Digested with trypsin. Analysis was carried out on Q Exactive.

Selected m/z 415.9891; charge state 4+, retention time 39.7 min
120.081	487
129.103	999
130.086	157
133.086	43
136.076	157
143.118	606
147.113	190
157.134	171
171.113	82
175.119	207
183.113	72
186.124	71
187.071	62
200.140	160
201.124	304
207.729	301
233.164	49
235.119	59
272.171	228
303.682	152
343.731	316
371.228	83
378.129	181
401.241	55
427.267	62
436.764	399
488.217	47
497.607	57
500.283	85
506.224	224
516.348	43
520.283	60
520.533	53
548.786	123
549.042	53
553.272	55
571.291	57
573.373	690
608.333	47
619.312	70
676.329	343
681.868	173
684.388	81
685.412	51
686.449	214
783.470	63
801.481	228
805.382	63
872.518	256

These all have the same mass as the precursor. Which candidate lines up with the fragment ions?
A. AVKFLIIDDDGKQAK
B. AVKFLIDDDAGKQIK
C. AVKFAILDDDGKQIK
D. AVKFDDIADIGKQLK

D, AVKFDDIADIGKQLK. Matched b and y ion counts: 5 for A, 7 for B, 7 for C and 14 for D.

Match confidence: secure
Labelled peaks: imm. F = 120.081, y1-18 = 129.103, y1-17 = 130.086, a2 = 143.118, y1 = 147.113, b2 = 171.113, internal-GK = 186.124, internal-AD = 187.071, y6^2+ = 343.731, y3-17 = 371.228, internal-FDD = 378.129, y7^2+ = 401.241, internal-IGKQ = 427.267, y8^2+ = 436.764, y13^3+ = 497.607, internal-KFDD = 506.224, y4 = 516.348, y5 = 573.373, y11^2+ = 608.333, b6 = 676.329, y12^2+ = 681.868, y6 = 686.449, y7-18 = 783.470, y7 = 801.481, y8 = 872.518